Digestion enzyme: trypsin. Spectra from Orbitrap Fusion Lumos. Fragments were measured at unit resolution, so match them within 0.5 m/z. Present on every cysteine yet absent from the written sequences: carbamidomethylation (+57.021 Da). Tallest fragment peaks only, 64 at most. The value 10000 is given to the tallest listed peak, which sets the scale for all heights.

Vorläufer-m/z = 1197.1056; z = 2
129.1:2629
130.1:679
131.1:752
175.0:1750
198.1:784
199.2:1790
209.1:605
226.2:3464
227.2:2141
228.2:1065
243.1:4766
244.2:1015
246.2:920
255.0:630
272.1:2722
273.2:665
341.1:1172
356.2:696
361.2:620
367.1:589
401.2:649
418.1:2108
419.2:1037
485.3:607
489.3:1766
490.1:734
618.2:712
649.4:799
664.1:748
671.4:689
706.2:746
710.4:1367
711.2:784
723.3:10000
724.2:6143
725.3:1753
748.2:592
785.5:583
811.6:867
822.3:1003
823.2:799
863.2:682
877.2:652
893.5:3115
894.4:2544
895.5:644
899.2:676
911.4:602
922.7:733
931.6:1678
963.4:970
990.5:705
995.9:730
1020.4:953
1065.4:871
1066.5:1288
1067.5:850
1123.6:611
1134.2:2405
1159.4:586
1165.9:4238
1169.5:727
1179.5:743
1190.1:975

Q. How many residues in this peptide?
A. Residues: 22.

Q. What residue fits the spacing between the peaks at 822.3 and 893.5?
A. The interval measures 71.2 and matches alanine (A), residue mass 71.0.

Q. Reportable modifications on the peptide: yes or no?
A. Yes, the peptide bears oxidation on M6 and oxidation on M8.

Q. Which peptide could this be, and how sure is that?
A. ILNKPM(ox)NM(ox)QLLGDAVPHAGGER
Conf.: 99%

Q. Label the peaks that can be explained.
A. 175.0 = y(1); 361.2 = y(3); 418.1 = y(4); 489.3 = y(5); 723.3 = y(7); 822.3 = y(8); 893.5 = y(9); 1065.4 = y(11); 710.4 = y(14)^2+; 963.4 = y(18)^2+; 341.1 = b(3); 401.2 = y(4)-NH3; 706.2 = y(7)-NH3; 209.1 = b(2)-H2O; 199.2 = a(2); 490.1 = y(5) M+1; 724.2 = y(7) M+1

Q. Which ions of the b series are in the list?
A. b3.